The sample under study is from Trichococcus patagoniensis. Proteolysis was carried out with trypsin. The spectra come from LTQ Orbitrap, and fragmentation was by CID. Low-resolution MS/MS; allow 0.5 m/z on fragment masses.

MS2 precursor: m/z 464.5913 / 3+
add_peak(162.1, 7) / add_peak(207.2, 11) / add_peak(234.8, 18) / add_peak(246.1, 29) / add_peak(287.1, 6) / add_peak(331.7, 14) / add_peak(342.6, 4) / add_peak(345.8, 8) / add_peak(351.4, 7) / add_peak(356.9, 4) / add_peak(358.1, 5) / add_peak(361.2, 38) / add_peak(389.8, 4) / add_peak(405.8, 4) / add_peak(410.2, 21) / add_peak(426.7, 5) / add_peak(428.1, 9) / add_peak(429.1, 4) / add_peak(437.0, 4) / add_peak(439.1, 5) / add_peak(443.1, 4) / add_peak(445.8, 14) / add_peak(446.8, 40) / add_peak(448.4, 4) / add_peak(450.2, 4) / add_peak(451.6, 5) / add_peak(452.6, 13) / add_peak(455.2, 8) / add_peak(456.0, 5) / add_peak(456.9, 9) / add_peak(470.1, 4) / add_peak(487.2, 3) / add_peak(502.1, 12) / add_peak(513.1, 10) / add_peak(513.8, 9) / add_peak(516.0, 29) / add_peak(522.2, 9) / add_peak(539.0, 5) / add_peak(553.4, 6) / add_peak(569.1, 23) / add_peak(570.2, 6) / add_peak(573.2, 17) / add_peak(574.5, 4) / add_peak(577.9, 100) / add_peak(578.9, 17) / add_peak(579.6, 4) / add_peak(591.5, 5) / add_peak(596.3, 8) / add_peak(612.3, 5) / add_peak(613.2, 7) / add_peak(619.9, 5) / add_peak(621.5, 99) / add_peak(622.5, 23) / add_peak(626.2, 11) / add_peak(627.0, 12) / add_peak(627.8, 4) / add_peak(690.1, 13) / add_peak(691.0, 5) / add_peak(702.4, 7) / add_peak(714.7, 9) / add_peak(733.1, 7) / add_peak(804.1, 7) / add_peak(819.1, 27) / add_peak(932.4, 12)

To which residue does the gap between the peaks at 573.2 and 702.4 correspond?
The difference is 129.2, which corresponds to glutamate (E), residue mass 129.0.

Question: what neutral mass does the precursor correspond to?
1390.752 Da, found by subtracting 1.00728 from the m/z and multiplying the difference by 3.

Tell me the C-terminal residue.
R, that is, arginine.

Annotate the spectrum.
y2 +AR: 246.1
y3 +D: 361.2
y5 +LV: 573.2
y6 +E: 702.4
b4: 428.1
b6++ +YV: 345.8
b8 +EL: 932.4
y4-NH3: 443.1
b7++ or b4-H2O: 410.2

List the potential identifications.
AKIDYVELVDAR
Confidence: 0.99

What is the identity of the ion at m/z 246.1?
m/z 246.1 is assigned as y2, that is, the last 2 residues (AR), charge 1+.

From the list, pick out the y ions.
y2, y3, y5 and y6.

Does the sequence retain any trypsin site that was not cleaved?
1, located after K2.

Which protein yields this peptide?
Pantothenate synthetase (panC, A0A2T5IRB6), residues 237 to 248.